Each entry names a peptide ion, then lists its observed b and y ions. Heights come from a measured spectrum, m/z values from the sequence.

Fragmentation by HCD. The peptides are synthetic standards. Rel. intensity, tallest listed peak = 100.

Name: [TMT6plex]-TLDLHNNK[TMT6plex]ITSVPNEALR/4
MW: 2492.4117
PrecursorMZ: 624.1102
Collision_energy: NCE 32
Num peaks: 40
175.119 9 y1+
288.203 2 y2+
331.218 1 b1+
350.193 34 y6++
359.240 7 y3+
399.727 1 y7++
405.240 22 b5++
444.302 2 b2+
462.261 15 b6++
465.610 40 b8+++
488.283 5 y4+
503.305 34 b9+++
519.282 7 b7++
536.987 11 b10+++
559.329 100 b3+
562.323 1 y13+++
565.998 16 b11+++
599.021 12 b12+++
602.326 10 y5+
608.009 15 y14+++
631.372 2 b13+++
645.704 44 y15+++
669.386 1 b14+++
672.413 28 b4+
697.911 1 b8++
699.378 57 y6+
712.400 2 b15+++
728.938 5 y11++
754.453 1 b9++
785.959 12 y12++
798.447 3 y7+
804.977 2 b10++
809.472 1 b5+
842.981 31 y13++
848.493 5 b11++
885.479 11 y8+
898.028 5 b12++
911.510 1 y14++
986.527 13 y9+
1099.611 4 y10+

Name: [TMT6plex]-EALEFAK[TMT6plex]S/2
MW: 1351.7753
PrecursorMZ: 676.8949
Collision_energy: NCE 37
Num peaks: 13
359.213 100 b1+
430.250 78 b2+
463.308 36 y2+
534.345 58 y3+
543.334 59 b3+
624.374 40 b7++
672.377 93 b4+
681.413 50 y4+
810.456 43 y5+
819.445 41 b5+
890.482 28 b6+
923.540 25 y6+
994.577 31 y7+

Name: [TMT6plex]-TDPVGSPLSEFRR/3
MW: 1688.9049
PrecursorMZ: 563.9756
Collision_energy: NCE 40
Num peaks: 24
175.119 47 y1+
239.648 9 y3++
304.169 3 y4++
331.220 10 y2+
347.685 4 y5++
446.245 100 b2+
452.754 19 y7++
478.288 5 y3+
496.270 6 y8++
524.780 6 y9++
543.298 37 b3+
574.315 4 y10++
607.331 2 y4+
622.841 54 y11++
642.366 12 b4+
694.363 10 y5+
699.387 28 b5+
786.419 18 b6+
807.447 5 y6+
904.500 9 y7+
991.532 2 y8+
1048.553 7 y9+
1147.622 1 y10+
1212.631 1 b10+

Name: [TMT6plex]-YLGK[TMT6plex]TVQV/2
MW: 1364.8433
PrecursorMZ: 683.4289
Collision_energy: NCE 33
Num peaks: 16
246.145 6 y2+
345.213 1 y3+
393.234 37 b1+
460.802 15 b4++
487.316 1 y7++
506.318 18 b2+
511.326 31 b5++
560.860 87 b6++
563.339 4 b3+
624.889 100 b7++
803.519 2 y5+
860.540 16 y6+
920.597 2 b4+
973.624 18 y7+
1021.645 2 b5+
1120.713 4 b6+

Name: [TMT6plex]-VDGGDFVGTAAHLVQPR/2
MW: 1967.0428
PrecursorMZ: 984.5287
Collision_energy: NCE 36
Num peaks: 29
175.119 25 y1+
272.172 36 y2+
329.239 44 b1+
400.230 18 y3+
444.266 100 b2+
499.299 13 y4+
501.287 10 b3+
612.383 13 y5+
673.335 83 b5+
678.841 47 b12++
735.383 23 b13++
749.442 18 y6+
784.917 16 b14++
820.404 33 b6+
848.946 16 b15++
891.516 15 y8+
919.472 19 b7+
976.494 20 b8+
992.564 10 y9+
1049.585 34 y10+
1077.541 6 b9+
1219.616 27 b11+
1295.722 38 y12+
1356.675 6 b12+
1410.749 4 y13+
1467.770 4 y14+
1469.759 3 b13+
1524.792 18 y15+
1639.819 7 y16+

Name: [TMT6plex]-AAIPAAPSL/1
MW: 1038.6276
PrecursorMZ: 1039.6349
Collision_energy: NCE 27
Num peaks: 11
301.207 3 b1+
316.187 12 y3+
372.244 21 b2+
387.224 4 y4+
485.328 100 b3+
555.314 25 y6+
582.381 2 b4+
653.418 18 b5+
668.398 3 y7+
724.456 60 b6+
908.540 2 b8+

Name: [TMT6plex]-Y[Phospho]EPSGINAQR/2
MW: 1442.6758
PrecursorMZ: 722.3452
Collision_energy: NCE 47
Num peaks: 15
175.119 100 y1+
303.178 16 y2+
374.215 22 y3+
473.200 65 b1+
488.258 16 y4+
601.342 6 y5+
602.242 73 b2+
658.363 13 y6+
699.295 8 b3+
745.395 8 y7+
786.327 16 b4+
842.448 41 y8+
956.433 7 b6+
971.490 5 y9+
1070.476 6 b7+

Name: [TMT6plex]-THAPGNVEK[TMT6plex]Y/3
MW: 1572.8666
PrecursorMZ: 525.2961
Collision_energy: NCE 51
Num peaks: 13
182.081 2 y1+
234.642 21 b2++
270.161 6 b3++
318.687 2 b4++
331.218 64 b1+
347.198 5 b5++
468.277 100 b2+
539.314 57 b3+
668.382 14 y3+
693.388 2 b5+
767.450 3 y4+
807.431 2 b6+
938.514 2 y6+

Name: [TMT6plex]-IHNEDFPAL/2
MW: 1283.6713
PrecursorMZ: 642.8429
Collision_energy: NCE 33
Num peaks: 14
203.139 6 y2+
300.192 67 y3+
343.254 4 b1+
362.203 12 b4++
419.716 100 b5++
447.260 6 y4+
480.313 11 b2+
493.251 47 b6++
541.777 30 b7++
577.296 5 b8++
594.356 5 b3+
723.399 5 b4+
838.426 44 b5+
985.494 39 b6+

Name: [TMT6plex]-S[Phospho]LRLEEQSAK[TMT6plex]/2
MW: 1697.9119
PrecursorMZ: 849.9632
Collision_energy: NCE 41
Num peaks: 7
376.276 100 y1+
447.313 42 y2+
534.345 45 y3+
662.403 25 y4+
791.446 20 y5+
920.489 14 y6+
1033.573 17 y7+

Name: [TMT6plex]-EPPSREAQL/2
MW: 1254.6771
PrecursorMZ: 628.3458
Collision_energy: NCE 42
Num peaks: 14
132.102 3 y1+
260.160 3 y2+
359.213 74 b1+
398.729 7 b5++
449.243 12 y8++
456.266 16 b2+
463.251 6 b6++
498.769 3 b7++
562.799 6 b8++
616.341 2 y5+
640.350 8 b4+
703.373 4 y6+
800.426 14 y7+
897.479 100 y8+

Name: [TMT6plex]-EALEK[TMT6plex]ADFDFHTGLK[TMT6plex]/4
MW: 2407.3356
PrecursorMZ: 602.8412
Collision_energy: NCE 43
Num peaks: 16
359.213 21 b1+
376.276 54 y1+
392.748 6 y5++
430.250 20 b2+
489.360 16 y2+
515.321 20 b5++
543.334 14 b3+
546.381 57 y3+
550.839 8 b6++
608.353 60 b7++
647.429 52 y4+
672.377 11 b4+
681.887 6 b8++
739.401 100 b9++
784.488 3 y5+
812.935 7 b10++

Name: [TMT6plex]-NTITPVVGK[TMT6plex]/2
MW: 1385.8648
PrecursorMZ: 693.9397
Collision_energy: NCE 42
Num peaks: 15
316.221 21 y4++
344.213 73 b1+
376.276 34 y1+
433.297 69 y2+
445.261 100 b2+
532.366 41 y3+
558.345 48 b3+
659.393 36 b4+
728.487 55 y5+
756.445 2 b5+
829.534 15 y6+
855.514 10 b6+
942.619 3 y7+
954.582 3 b7+
1043.666 3 y8+